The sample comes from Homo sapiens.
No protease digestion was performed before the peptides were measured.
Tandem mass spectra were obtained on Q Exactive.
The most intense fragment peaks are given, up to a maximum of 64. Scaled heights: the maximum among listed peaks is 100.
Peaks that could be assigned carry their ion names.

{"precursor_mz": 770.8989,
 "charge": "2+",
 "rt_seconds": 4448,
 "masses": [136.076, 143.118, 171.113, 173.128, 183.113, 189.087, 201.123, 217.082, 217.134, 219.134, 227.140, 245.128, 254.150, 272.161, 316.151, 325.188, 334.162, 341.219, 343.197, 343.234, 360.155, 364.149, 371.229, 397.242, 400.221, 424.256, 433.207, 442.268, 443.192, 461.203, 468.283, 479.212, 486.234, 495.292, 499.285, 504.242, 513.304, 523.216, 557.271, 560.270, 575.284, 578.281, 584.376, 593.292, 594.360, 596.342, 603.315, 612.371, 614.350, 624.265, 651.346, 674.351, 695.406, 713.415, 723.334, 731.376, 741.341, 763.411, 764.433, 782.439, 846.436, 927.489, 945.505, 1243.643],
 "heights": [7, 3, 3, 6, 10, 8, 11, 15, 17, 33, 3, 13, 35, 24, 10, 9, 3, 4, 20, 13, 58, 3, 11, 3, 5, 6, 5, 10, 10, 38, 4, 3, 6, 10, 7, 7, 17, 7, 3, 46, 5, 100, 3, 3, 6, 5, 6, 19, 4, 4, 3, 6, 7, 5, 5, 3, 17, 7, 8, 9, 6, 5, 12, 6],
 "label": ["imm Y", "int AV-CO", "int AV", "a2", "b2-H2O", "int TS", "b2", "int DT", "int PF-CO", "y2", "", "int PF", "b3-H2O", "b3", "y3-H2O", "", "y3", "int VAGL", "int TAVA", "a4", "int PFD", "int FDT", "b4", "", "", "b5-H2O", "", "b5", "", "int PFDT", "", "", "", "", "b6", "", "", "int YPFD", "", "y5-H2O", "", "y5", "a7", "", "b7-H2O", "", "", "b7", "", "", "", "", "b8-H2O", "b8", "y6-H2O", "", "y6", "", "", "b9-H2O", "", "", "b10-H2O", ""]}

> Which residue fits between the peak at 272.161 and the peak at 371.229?
Subtraction gives 99.068, which matches the residue mass of valine (V) (99.068).

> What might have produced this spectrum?
VTAVAGLTSYPFDTV
Certainty: high
Alternative assignments: none